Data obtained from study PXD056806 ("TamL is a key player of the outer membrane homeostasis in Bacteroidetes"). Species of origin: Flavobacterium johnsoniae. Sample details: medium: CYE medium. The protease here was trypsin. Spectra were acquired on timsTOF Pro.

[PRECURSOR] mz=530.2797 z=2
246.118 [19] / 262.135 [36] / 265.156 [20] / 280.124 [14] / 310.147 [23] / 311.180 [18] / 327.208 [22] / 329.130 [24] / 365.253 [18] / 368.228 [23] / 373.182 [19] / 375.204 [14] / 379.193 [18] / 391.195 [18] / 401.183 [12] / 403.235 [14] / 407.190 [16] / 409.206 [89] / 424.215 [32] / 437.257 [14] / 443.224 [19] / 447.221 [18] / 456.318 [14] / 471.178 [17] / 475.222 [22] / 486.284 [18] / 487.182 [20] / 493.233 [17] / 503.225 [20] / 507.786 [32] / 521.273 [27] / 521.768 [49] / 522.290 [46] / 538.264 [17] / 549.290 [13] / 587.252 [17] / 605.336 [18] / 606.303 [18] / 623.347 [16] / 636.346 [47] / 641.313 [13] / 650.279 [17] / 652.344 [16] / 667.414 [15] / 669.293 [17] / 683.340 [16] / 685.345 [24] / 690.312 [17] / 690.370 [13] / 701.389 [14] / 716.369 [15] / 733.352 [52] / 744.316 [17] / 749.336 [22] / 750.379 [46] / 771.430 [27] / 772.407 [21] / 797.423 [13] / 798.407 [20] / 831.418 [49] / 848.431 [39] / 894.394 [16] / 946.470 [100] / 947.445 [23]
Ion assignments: 262.135 [y(2) +DK], 522.290 [y(4) +FI], 946.470 [y(7) +YNF], 391.195 [b(3) +LYN], 538.264 [b(4) +F], 685.345 [b(5) +F], 798.407 [b(6) +I], 652.344 [y(5)-NH3], 373.182 [b(3)-H2O], 521.273 [p-H2O++], 521.768 [p-NH3++]
Putative IDs:
* LYNFFIDK	probable
Mods: none
Elemental formula: C53H74N10O13
Precursor error: +1.1 ppm
Intensity explained: 24%
From protein: Adenosylmethionine-8-amino-7-oxononanoate aminotransferase (bioA, A0A1J7BUA0)
Location: 378-385
Precursor neutral mass: 1058.545 Da
Order taken from the database: Y2-N3, D7-K8